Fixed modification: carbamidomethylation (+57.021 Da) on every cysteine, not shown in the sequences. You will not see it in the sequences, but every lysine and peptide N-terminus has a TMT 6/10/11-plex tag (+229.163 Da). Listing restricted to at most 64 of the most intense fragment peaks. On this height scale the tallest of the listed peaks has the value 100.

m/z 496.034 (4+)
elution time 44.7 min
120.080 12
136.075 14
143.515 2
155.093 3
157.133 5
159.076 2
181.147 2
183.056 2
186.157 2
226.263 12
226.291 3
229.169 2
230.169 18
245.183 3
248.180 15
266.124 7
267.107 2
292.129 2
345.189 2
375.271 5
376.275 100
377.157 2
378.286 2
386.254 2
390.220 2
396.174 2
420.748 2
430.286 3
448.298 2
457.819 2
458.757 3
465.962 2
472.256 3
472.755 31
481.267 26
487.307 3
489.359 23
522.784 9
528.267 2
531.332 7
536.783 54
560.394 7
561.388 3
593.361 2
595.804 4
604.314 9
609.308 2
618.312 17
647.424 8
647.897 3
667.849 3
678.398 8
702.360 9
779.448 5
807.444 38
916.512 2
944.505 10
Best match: VTTFEHQYVSAIK
How sure: confident
Matched intensity: 74%; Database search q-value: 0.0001; Protein match: Guanine nucleotide-binding protein subunit alpha-11 (GNA11, P29992); Organism: Homo sapiens; Measured neutral mass: 1980.107 Da
Explained peaks:
- 376.275: y1+
- 536.783: b7++
- 807.444: b5+
- 472.755: b6++
- 489.359: y2+
- 230.169: intact tag
- 618.312: b8++
- 136.075: Imm-Y
- 120.080: Imm-F
- 944.505: b6+
- 702.360: b10-H2O++
- 678.398: b4+
- 647.424: y4+
- 531.332: b3+
- 266.124: internal-HQ
- 560.394: y3+
- 779.448: a5+
- 430.286: b2+
- 667.849: b9++
- 245.183: y2++
- 916.512: a6+
- 292.129: internal-QY
- 528.267: b7-NH3++
- 609.308: b8-H2O++
- 267.107: internal-EH
- 159.076: internal-SA

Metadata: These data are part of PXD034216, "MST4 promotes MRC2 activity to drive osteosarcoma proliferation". Sample from Homo sapiens. The sample: strain: SaOS-2; material: osteosarcoma cells; tmt mix: MST4 overexpression and empty vector control, three replicates each. Digestion enzyme: trypsin. Precursors were fragmented using HCD; instrument: Orbitrap Fusion.